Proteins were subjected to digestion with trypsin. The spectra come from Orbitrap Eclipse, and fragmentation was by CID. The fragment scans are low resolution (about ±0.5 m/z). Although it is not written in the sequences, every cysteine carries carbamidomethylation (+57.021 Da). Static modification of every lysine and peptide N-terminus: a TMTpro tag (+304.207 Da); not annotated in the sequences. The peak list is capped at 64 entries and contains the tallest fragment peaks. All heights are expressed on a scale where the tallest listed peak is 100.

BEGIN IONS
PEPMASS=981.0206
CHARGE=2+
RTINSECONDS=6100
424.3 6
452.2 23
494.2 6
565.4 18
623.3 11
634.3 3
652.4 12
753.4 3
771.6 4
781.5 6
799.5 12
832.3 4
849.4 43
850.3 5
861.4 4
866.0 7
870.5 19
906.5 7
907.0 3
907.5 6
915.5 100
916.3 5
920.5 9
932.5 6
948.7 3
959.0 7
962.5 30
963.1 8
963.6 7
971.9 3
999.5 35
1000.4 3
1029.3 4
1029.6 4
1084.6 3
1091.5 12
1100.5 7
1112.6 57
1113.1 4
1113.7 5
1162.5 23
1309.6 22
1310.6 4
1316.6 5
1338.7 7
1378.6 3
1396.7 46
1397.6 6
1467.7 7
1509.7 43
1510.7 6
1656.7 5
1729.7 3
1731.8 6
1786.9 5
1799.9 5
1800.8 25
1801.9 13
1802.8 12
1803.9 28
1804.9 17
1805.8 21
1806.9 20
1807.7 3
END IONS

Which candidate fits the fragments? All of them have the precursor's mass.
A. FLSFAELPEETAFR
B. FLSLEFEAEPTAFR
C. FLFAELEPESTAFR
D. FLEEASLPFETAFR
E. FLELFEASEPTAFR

The answer is A. Compare the matched b and y ions: 19 for A, 10 for B, 7 for C, 10 for D and 8 for E.

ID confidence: 0.99
Peak assignments: y4 = 494.2 | y5 = 623.3 | y7 = 849.4 | y8 = 962.5 | y9 = 1091.5 | y10 = 1162.5 | y11 = 1309.6 | y12 = 1396.7 | y13 = 1509.7 | b1 = 452.2 | b2 = 565.4 | b3 = 652.4 | b4 = 799.5 | b5 = 870.5 | b6 = 999.5 | b7 = 1112.6 | b9 = 1338.7 | b10 = 1467.7 | b13 = 1786.9 | y7-NH3 = 832.3 | y12-H2O = 1378.6 | b3-H2O = 634.3 | b4-H2O = 781.5 | a1 = 424.3 | a4 = 771.6 | a7 = 1084.6 | parent-H2O++ = 971.9 | y7 isotope = 850.3 | b6 isotope = 1000.4 | y11 isotope = 1310.6 | y12 isotope = 1397.6 | y13 isotope = 1510.7